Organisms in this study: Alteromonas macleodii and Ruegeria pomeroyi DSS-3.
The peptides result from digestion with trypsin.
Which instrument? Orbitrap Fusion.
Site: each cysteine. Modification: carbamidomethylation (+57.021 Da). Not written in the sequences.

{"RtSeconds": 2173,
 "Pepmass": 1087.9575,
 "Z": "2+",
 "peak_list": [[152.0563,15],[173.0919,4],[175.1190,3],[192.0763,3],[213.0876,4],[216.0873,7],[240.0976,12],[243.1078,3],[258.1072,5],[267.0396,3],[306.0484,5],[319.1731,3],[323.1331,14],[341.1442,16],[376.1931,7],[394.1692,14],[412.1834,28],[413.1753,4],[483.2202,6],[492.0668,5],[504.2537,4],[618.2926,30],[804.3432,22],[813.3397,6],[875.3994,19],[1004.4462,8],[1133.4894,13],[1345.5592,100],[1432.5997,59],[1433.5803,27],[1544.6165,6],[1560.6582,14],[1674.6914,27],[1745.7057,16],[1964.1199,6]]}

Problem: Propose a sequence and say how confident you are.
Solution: EQTAANQSPDEEAGEGGGAGGSR [0.99]

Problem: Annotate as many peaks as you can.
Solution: internal TA = 173.0919 | y1 = 175.1190 | internal PD = 213.0876 | b2-H2O = 240.0976 | internal NQ = 243.1078 | b2 = 258.1072 | y3 = 319.1731 | b3-H2O = 341.1442 | y4 = 376.1931 | b4-H2O = 412.1834 | b5-H2O = 483.2202 | y6 = 504.2537 | y8 = 618.2926 | b8-NH3 = 813.3397 | y11 = 875.3994 | y12 = 1004.4462 | y13 = 1133.4894 | y15 = 1345.5592 | y16 = 1432.5997 | y17 = 1560.6582 | y18 = 1674.6914 | y19 = 1745.7057